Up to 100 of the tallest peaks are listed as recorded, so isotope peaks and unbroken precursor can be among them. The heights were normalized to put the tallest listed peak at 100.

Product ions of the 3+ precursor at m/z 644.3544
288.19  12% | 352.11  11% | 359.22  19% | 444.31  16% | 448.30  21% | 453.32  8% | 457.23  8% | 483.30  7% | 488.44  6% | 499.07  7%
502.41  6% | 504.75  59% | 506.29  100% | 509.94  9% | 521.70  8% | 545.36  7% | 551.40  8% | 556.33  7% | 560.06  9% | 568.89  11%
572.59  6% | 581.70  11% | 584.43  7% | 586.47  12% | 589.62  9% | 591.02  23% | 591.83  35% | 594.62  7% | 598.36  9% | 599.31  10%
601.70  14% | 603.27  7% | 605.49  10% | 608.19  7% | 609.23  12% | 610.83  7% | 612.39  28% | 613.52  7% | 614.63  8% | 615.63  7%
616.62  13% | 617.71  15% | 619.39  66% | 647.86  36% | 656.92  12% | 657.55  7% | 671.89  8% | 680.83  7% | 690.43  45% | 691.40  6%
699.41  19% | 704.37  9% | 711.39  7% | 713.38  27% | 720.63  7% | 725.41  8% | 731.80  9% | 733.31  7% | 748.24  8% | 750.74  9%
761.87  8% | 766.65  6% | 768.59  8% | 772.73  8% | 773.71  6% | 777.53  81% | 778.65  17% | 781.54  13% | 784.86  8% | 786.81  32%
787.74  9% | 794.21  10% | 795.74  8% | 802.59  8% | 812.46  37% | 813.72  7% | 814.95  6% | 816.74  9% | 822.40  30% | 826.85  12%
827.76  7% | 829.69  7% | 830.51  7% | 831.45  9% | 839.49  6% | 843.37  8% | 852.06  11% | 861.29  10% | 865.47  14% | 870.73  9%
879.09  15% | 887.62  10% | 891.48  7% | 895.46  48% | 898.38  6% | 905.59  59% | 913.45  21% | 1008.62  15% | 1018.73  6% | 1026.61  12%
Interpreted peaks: 288.19 y(2), 352.11 b(3), 359.22 y(3), 453.32 y(8)++, 457.23 b(8)++, 504.75 b(9)-H2O++, 506.29 y(4), 509.94 y(9)++, 619.39 y(5), 647.86 b(12)-H2O++, 656.92 b(12)++, 690.43 y(6), 691.40 y(6) iso1, 699.41 b(6), 713.38 b(13)++, 777.53 y(7), 778.65 y(7) iso1, 786.81 b(14)++, 812.46 b(7), 822.40 b(15)++, 879.09 b(16)++, 895.46 b(8)-H2O, 905.59 y(8), 913.45 b(8), 1018.73 y(9), 1026.61 b(9)
Best match: M[+15.9949]GFFSLLTIQSALFALR
Est. probability: 0.99
Modified residues: oxidation on M1
Precursor error: +1.4 ppm
Protein match: Ryanodine receptor 2 (Ryr2, E9Q401)
Taxon: Mus musculus
Neutral mass: 1930.041 Da
Residues whose order the peaks leave open: M1-F3, F4-L6

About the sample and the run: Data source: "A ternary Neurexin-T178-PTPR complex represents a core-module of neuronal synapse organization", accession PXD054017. Organisms in this study: Mus musculus and Rattus norvegicus. The sample: material: brain membrane fraction; treatment: affinity purification with anti-GBRG2; method: Orbitrap Elite, CID top10. The proteins had been digested by trypsin. Expect fragment mass errors of up to 0.5 m/z.